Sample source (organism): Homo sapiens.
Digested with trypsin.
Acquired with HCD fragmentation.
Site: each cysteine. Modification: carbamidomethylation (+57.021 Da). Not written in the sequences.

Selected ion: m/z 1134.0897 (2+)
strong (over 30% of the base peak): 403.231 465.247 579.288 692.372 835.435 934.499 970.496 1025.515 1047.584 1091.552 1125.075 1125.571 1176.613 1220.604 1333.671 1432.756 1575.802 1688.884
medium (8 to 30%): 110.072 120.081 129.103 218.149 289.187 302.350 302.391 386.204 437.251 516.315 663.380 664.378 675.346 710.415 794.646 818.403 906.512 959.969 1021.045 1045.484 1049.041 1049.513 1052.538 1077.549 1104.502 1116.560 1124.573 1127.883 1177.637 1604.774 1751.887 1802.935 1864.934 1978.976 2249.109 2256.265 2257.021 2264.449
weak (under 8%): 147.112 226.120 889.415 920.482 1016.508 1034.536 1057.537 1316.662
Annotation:
147.112 y1 +K
218.149 y2 +A
289.187 y3 +A
403.231 y4 +N
516.315 y5 +I
663.380 y6 +F
920.482 y8 +EQ
1034.536 y9 +N
1091.552 y10 +G
1220.604 y11 +E
1333.671 y12 +L
1432.756 y13 +V
835.435 b7
934.499 b8 +V
1047.584 b9 +L
1604.774 b14
1751.887 b15 +F
1864.934 b16 +I
1978.976 b17 +N
1025.515 b18++ +A
386.204 y4-NH3
1016.508 y9-H2O
1316.662 y12-NH3
818.403 b7-NH3
1052.538 b19-NH3++
129.103 a1
906.512 a8
1125.075 precursor-H2O++
1125.571 precursor-NH3++
110.072 imm H
120.081 imm F
Likeliest peptide: [Carbamyl]-LGEHNIKVLEGNEQFINAAK (95%)
Formula: C99H159N29O32 | Calculated monoisotopic mass: 2266.1706 Da | Intensity explained: 53% | Cleavages seen: 12 of 19 | Observed mass: 2266.165 Da | Order not fixed by the main ion series: L1-K7, E13-Q14